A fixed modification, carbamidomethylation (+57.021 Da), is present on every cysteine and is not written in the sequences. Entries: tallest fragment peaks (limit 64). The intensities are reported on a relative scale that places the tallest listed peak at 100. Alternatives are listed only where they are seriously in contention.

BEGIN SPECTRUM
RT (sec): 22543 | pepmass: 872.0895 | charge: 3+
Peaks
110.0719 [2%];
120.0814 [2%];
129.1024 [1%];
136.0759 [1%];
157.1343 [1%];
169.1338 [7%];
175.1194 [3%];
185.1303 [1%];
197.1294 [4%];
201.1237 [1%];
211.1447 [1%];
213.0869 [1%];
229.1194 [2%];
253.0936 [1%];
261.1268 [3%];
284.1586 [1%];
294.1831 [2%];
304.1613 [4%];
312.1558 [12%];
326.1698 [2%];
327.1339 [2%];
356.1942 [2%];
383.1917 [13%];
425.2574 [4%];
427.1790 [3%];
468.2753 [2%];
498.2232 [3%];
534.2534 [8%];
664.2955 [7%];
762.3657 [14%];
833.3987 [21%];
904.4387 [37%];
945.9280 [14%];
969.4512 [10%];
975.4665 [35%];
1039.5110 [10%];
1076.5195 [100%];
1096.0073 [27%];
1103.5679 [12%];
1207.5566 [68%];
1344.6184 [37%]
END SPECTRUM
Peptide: IDPVDAINGFLDHMTAAAVETEER
Estimated confidence: almost certain
Mods: none | Error: +3.3 ppm | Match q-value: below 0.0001 | Source protein: RFTS domain-containing protein (TGRH88_047450, A0A7J6K1K4) | Protein positions: 2487-2510 | Order not fixed by the main ion series: I1-D2, V4-I7, N8-D12, V19-E20, T21-E22
Matched peaks:
110.0719: imm H
120.0814: imm F
157.1343: int AI-28
169.1338: int PV-28
175.1194: y1
185.1303: int AI
197.1294: int PV
201.1237: a2
213.0869: int DP
229.1194: b2
253.0936: int DH
304.1613: y2
312.1558: int DPV
326.1698: b3
356.1942: int AING
383.1917: int PVDA
427.1790: int DPVD
534.2534: y4
664.2955: y12-17^2
762.3657: y6
833.3987: y7
904.4387: y8
945.9280: y17^2
975.4665: y9
1076.5195: y10
1207.5566: y11
1344.6184: y12

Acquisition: Organisms in this study: Homo sapiens and Toxoplasma gondii RH. Sample details: strain: RH AP2XII-1 mAID / AP2XI-2 mAID; material: infected human foreskin fibroblast cells; genotype: AP2XII-1 and AP2XI-2 conditional double knockdown (auxin-inducible degron); treatment: indole-3-acetic acid (AP2 depletion); time: 48 h; medium: DMEM with 10% fetal bovine serum. The proteins were cleaved with trypsin. Analysis was carried out on Q Exactive HF.